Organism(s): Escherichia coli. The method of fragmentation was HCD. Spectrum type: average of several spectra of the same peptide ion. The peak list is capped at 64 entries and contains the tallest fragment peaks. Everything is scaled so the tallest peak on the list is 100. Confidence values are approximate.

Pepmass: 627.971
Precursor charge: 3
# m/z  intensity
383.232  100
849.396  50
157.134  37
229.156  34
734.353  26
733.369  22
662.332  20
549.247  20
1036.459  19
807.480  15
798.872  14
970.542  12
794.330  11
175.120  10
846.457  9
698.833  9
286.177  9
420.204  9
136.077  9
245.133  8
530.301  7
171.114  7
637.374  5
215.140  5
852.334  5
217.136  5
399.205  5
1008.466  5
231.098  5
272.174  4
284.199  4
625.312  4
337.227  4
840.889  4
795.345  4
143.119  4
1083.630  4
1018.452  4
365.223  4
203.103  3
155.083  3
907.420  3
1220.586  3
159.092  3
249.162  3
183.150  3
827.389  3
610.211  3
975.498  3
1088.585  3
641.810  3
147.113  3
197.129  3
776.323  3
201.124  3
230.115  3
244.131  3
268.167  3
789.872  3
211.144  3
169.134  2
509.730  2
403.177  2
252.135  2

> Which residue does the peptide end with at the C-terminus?
Arginine, R.

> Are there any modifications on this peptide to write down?
Yes, the following: a sodium ion in place of a proton on D8.

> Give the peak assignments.
175.120 (y1 +R) | 420.204 (y3 +NM) | 549.247 (y4 +E) | 662.332 (y5 +I) | 733.369 (y6 +A) | 846.457 (y7 +L) | 975.498 (y8 +E) | 1088.585 (y9 +I) | 641.810 (y11^2+ +GD[+21.9819]) | 698.833 (y12^2+ +N) | 734.353 (y13^2+ +A) | 798.872 (y14^2+ +E) | 849.396 (y15^2+ +T) | 286.177 (b3 +ALT) | 794.330 (b8) | 907.420 (b9 +I) | 1036.459 (b10 +E) | 1220.586 (b12 +LA) | 403.177 (y3-17) | 789.872 (y14-18^2+) | 840.889 (y15-17^2+) | 268.167 (b3-18) | 776.323 (b8-18) | 1018.452 (b10-18) | 157.134 (a2) | 1008.466 (a10) | 197.129 (internal LT-18) | 203.103 (internal TE-28) | 215.140 (internal LT) | 231.098 (internal TE) | 795.345 (b8 isotope)

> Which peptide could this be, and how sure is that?
ALTEANGDIELAIENMR with a sodium ion in place of a proton (+21.982 Da); the site is not settled
Posterior probability: 0.99

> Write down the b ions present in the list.
b3, b8, b9, b10 and b12.

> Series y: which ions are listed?
y1, y3, y4, y5, y6, y7, y8, y9, y11, y12, y13, y14 and y15.